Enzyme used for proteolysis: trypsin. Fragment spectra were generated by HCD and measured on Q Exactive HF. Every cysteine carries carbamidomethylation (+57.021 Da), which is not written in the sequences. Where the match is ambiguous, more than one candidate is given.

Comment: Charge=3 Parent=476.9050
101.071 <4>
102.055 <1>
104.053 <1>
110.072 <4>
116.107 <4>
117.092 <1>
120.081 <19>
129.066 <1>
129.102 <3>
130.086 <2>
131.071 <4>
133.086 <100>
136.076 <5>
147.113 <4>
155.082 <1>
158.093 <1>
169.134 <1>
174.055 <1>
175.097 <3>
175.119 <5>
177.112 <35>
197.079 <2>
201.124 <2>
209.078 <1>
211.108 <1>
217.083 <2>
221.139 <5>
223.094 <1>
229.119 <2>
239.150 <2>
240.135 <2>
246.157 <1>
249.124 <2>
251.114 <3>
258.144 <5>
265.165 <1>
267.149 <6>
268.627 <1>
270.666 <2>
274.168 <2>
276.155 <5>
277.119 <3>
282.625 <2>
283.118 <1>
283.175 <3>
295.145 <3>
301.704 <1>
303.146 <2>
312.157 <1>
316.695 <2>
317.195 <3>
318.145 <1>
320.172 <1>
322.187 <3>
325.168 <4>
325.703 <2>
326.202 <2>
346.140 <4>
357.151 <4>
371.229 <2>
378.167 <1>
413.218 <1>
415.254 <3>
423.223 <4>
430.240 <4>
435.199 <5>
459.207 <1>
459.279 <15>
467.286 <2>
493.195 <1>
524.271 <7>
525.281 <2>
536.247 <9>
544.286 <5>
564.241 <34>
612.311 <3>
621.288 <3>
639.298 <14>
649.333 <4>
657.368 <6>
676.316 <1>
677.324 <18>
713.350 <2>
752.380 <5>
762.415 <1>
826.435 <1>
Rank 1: YRDEIIDTFEK (99%)
Elemental formula: C64H97N15O22 | Calculated monoisotopic mass: 1427.6933 Da | Matched intensity: 35% | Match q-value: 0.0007
Ions assigned:
- immonium E, 102.055
- immonium F, 120.081
- y_1-H2O, 129.102
- y_1-NH3, 130.086
- immonium Y, 136.076
- y_1, 147.113
- y_2-H2O, 258.144
- y_2, 276.155
- b_4²⁺, 282.625
- b_2-NH3, 303.146
- b_2, 320.172
- internal-TFE, 378.167
- y_3, 423.223
- b_3, 435.199
- internal-DTFE, 493.195
- y_4, 524.271
- a_4, 536.247
- b_4, 564.241
- y_5-H2O, 621.288
- y_5, 639.298
- a_5, 649.333
- b_5, 677.324
- y_6, 752.380